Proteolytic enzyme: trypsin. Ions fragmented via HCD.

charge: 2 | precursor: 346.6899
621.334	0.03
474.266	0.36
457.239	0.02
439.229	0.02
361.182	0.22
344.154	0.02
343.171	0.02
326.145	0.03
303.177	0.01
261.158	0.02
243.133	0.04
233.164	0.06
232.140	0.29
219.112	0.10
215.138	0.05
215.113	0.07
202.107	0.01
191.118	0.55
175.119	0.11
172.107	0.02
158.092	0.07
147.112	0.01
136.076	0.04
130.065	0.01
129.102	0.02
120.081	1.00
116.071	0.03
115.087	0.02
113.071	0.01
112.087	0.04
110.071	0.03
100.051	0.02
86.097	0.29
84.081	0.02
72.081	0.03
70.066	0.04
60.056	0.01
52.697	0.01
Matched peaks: immonium F at 120.081; a2+ at 191.118; y5+ at 474.266; b2+ at 219.112; y1-H2O+ at 129.102; y5-NH3+ at 457.239; immonium K-NH3 at 84.081; y1+ at 147.112
Matches:
* FAAGAQK: unlikely, 30%